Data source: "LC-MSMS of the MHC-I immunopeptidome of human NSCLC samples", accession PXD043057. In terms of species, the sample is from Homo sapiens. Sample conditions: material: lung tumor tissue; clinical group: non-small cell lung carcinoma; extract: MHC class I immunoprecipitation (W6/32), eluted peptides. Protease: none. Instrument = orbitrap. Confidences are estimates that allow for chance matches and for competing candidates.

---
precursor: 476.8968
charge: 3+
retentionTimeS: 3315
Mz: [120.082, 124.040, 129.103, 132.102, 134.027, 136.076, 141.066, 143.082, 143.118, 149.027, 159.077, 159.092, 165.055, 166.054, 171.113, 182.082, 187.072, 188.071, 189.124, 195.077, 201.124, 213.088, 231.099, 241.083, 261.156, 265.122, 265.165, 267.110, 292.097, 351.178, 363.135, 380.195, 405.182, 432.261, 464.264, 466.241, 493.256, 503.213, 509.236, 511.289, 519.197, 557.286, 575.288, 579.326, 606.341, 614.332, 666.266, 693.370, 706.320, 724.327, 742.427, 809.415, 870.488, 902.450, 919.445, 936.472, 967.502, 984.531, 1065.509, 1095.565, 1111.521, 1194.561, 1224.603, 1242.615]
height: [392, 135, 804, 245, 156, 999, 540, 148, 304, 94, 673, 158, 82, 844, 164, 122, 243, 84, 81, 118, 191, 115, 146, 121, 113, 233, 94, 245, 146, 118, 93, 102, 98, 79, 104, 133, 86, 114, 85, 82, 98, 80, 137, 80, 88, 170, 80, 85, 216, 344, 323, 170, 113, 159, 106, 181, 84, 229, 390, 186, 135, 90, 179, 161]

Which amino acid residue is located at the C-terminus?
L/I = leucine or isoleucine.

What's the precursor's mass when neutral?
In daltons, 1427.669, from (m/z − 1.00728) × 3.

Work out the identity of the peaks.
{"132.10": "y1", "136.08": "immonium Y", "159.08": "a2", "187.07": "b2", "557.29": "y8 2+", "614.33": "y4", "742.43": "y5", "870.49": "y6", "967.50": "y7-NH3", "984.53": "y7", "1095.57": "y8-H2O", "1224.60": "y9-H2O", "1242.62": "y9"}

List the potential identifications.
GEEENQKRYYL
Probability: 0.99

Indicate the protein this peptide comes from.
ATPase family AAA domain-containing protein 2 (ATAD2, Q6PL18), residues 286 to 296.